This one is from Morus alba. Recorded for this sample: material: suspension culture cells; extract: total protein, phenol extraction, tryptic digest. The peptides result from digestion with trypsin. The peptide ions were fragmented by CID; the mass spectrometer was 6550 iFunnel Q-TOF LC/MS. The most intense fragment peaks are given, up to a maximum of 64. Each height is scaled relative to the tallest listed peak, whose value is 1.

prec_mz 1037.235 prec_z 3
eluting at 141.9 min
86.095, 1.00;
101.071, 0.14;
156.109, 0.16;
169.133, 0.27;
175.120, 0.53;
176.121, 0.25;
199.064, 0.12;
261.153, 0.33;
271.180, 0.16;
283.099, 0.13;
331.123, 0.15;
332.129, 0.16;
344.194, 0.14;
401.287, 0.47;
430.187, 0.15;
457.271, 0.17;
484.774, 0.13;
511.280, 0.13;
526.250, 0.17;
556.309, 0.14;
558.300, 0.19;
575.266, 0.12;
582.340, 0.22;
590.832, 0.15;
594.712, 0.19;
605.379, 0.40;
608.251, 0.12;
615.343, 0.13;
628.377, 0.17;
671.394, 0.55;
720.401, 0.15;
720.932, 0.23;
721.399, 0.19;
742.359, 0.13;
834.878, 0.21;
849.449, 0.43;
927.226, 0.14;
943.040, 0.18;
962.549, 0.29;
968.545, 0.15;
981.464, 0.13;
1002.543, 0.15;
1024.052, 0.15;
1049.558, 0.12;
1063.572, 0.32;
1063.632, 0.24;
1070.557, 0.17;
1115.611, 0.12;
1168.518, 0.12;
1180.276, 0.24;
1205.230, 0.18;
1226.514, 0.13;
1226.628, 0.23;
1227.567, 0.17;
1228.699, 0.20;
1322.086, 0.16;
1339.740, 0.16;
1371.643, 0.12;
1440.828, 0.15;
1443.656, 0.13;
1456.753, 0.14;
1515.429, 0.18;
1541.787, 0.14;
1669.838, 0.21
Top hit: FLPVK(carb)ATSDLLLVQSDLYTLEDGFIIR
Posterior probability: 70%
Also possible: (carb)-FLPVKATSDLLLVQSDLYTLEDGFIIR (prob. 10%)
These differ only in where the modification sits.
Protein match: UTP--glucose-1-phosphate uridylyltransferase (L484_007784, W9S3E1)
Location: 364-390
Precursor neutral mass: 3108.683 Da
Annotation for the first candidate:
y1	175.120
y3	401.287
y5	605.379
y6	720.401
y7	849.449
y8	962.549
y9	1063.572
y10	1226.628
y11	1339.740
y13	1541.787
y14	1669.838
b5	628.377
b9	1002.543
b10	1115.611
b10++	558.300
b11	1228.699
b12++	671.394
b13	1440.828
b13++	720.932
b18++	1024.052
y2-NH3	271.180
int. QSD	331.123
int. K(carb)AT	344.194
immonium L/I	86.095
immonium Q	101.071